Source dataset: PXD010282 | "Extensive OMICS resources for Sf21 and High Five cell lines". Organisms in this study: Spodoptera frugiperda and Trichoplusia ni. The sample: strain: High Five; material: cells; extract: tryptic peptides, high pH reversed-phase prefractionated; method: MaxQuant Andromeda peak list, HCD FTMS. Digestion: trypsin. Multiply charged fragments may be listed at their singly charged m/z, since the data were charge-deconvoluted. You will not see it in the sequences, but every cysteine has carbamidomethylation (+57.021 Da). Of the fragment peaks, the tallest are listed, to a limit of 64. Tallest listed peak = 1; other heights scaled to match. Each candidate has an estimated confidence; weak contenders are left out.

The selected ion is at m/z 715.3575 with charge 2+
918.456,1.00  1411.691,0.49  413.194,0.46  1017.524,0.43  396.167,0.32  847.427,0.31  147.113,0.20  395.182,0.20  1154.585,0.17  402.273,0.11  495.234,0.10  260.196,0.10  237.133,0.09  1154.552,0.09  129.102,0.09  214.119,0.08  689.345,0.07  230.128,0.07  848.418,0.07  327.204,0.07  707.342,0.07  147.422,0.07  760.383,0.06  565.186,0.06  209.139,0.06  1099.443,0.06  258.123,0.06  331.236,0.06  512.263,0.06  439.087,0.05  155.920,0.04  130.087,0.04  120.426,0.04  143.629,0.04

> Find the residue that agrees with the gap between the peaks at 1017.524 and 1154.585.
Taking the difference yields 137.061, in agreement with histidine (H), residue mass 137.059.

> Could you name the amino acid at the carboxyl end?
Lysine [K].

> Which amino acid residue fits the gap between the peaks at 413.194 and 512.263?
The residue mass of valine (V) is 99.068, which matches the gap of 99.069.

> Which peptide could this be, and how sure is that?
QFHVASAGDDAALK
Estimated confidence: very strong

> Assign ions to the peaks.
ion	m/z
y(1)-H2O+	129.102
y(1)-NH3+	130.087
y(1)+	147.113
HV-CO internal	209.139
HV internal	237.133
b(2)-H2O+	258.123
y(2)+	260.196
y(3)+	331.236
b(3)-H2O+	395.182
b(3)-NH3+	396.167
y(4)+	402.273
b(3)+	413.194
b(4)-NH3+	495.234
b(4)+	512.263
y(7)+	689.345
y(8)+	760.383
y(9)+	847.427
y(10)+	918.456
y(11)+	1017.524
y(12)+	1154.585

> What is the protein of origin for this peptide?
EARP and GARP complex-interacting protein 1-like (LOC113494308, A0A7E5VJC1, Trichoplusia ni), residues 240 to 253; it is shared, with other genes numbering 1.

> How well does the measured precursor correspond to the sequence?
The calculated value is m/z 715.3571, and the resulting error is +0.5 ppm.